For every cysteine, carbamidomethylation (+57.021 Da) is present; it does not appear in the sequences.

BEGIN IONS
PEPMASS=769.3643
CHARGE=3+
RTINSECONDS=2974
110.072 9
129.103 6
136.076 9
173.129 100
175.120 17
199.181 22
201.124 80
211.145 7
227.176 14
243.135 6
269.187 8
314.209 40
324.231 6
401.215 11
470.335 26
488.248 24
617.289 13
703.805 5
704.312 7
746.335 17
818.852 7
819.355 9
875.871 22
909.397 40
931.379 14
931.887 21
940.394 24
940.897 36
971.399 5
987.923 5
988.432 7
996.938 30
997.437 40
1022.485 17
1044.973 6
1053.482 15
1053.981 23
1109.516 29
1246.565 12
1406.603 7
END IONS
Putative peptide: SLLLENTECHSIYEESPER (0.99)
Formula: C97H152N26O37S
Theoretical neutral mass: 2305.0532 Da
Matched intensity: 91%
Protein's organism: Rattus norvegicus
What each peak is: 110.072 (imm. H), 136.076 (imm. Y), 173.129 (a2+), 175.120 (y1+), 199.181 (internal-LL-CO), 201.124 (b2+), 227.176 (internal-LL), 243.135 (internal-LE), 314.209 (b3+), 401.215 (y3+), 488.248 (y4+), 617.289 (y5+), 703.805 (y11++), 704.312 (y11++ iso1), 746.335 (y6+), 818.852 (y13++), 819.355 (y13++ iso1), 875.871 (y14++), 909.397 (y7+), 931.887 (y15-NH3++), 940.394 (y15++), 940.897 (y15++ iso1), 987.923 (y16-H2O++), 988.432 (y16-NH3++), 996.938 (y16++), 997.437 (y16++ iso1), 1022.485 (y8+), 1044.973 (y17-NH3++), 1053.482 (y17++), 1053.981 (y17++ iso1), 1109.516 (y9+), 1246.565 (y10+), 1406.603 (y11+)

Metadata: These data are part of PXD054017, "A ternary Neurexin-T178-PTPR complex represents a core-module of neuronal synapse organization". The study's record names Mus musculus and Rattus norvegicus. The proteins were cleaved with trypsin. Fragmentation: HCD.